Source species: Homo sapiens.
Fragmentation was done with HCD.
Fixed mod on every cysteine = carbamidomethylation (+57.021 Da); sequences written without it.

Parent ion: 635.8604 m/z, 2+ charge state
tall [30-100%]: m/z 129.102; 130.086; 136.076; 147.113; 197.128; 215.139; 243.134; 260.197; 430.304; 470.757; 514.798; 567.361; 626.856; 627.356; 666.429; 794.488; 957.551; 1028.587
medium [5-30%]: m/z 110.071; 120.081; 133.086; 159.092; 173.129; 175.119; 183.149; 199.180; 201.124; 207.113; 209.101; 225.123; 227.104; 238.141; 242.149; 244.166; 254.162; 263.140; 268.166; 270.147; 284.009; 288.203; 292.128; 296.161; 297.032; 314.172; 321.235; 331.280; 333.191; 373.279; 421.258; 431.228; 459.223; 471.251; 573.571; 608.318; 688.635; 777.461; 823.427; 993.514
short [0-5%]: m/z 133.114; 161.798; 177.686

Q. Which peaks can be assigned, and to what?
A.
mz,ion
110.071,immonium H
129.102,y1-H2O+
130.086,y1-NH3+
136.076,immonium Y
147.113,y1+
215.139,a2+
225.123,b2-H2O+
243.134,b2+
260.197,y2+
292.128,internal YQ
296.161,b3-H2O+
314.172,b3+
373.279,y3+
421.258,internal HGLL
430.304,y4+
459.223,b4-H2O+
514.798,y9++
567.361,y5+
626.856,prec-H2O++
627.356,prec-H2O++ iso1
666.429,y6+
777.461,y7-NH3+
794.488,y7+
957.551,y8+
993.514,b9-H2O+
1028.587,y9+

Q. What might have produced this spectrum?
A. ELAYQVHGLLK 99%

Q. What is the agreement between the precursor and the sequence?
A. The calculated m/z equals 635.8613; accordingly, the error equals -1.5 ppm.

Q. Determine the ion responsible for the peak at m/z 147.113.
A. The ion y1+ gives the peak at m/z 147.113; it corresponds to the last residue (K), charge 1+.